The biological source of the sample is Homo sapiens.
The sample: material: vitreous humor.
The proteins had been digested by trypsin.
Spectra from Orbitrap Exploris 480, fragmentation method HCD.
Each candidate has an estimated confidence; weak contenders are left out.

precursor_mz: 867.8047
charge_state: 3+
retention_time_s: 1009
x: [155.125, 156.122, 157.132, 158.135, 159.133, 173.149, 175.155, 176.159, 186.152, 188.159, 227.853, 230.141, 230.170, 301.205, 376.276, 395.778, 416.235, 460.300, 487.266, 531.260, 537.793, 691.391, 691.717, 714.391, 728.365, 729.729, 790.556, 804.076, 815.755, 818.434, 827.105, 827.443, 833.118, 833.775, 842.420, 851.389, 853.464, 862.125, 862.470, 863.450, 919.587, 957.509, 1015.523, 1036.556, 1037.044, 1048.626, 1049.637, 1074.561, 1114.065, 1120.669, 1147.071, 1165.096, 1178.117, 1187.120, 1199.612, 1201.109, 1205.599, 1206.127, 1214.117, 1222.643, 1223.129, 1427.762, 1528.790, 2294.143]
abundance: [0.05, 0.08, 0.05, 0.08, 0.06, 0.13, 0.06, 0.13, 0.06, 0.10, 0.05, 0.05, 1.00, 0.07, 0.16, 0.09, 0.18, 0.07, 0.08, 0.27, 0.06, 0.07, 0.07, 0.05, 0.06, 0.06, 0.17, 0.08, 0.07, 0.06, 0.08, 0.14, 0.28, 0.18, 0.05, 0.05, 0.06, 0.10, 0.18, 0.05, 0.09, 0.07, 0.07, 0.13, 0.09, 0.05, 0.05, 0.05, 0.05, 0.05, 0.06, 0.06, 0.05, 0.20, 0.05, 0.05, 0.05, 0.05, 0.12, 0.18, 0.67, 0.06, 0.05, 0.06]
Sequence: [TMT6plex]-ADDK[TMT6plex]E[Carbamidomethyl]TC[Carbamidomethyl]FAEEGK[TMT6plex]K[TMT6plex]
Assignment confidence: medium
Neutral mass: 2600.392 Da
Ion assignments:
mz,ion
230.170,cleaved tag
301.205,b1
376.276,y1
395.778,y3++
416.235,b2
460.300,y4++
531.260,b3
537.793,b5++
790.556,y3
862.125,precursor-NH3+++
919.587,y4
1048.626,y5
1049.637,y5 iso1